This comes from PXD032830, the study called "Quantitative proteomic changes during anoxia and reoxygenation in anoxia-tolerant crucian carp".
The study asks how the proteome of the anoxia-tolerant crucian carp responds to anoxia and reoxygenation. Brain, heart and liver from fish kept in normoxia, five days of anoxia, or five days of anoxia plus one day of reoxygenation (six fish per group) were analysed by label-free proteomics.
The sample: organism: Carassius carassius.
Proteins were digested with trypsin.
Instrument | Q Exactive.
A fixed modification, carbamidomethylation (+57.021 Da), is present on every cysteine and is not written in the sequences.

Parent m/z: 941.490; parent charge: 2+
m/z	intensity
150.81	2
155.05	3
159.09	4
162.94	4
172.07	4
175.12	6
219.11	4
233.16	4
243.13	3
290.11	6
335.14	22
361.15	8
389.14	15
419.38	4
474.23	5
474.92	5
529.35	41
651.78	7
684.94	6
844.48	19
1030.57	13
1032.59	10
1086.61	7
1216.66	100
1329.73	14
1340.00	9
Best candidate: GNYAFIGESVSLDLAVAR 0.90
Chemical formula: C84H132N22O27; Calculated monoisotopic mass: 1880.9632 Da; Intensity explained: 70%; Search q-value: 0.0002; Residues whose order the peaks leave open: G1-N2, A4-F5, G7-V10, S11-D13, L14-A17
Peak identities:
mz,ion
175.12,y1+
529.35,y5+
844.48,y8+
1216.66,y12+
1329.73,y13+
172.07,b2+
335.14,b3+
155.05,b2-NH3+
389.14,b4-NH3+
219.11,int AF